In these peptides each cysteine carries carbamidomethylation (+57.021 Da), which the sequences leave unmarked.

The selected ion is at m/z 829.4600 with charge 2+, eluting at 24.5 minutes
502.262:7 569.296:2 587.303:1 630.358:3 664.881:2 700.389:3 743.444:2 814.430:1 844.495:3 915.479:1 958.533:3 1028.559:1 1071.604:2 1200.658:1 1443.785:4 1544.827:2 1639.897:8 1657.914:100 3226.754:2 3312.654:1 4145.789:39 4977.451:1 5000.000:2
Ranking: {"LTDKEINTLKPETR": "99%"}
Modified residues: none | Elemental formula: C71H124N20O25 | Theoretical neutral mass: 1656.9046 Da | Precursor mass error: +0.5 ppm | Bond coverage: 10 of 13 | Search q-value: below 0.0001
Peak assignments:
y4	502.262
b5-H2O	569.296
b5	587.303
y5	630.358
y11(2+)	664.881
b6	700.389
y6	743.444
b7	814.430
y7	844.495
b8	915.479
y8	958.533
b9	1028.559
y10	1200.658
y12	1443.785
y13	1544.827
prec	1657.914

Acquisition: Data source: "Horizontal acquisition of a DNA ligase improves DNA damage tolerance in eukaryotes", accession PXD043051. Source species: Adineta vaga. The sample: material: whole animal soluble protein extract. Proteins were subjected to digestion with trypsin. The data come from timsTOF Pro.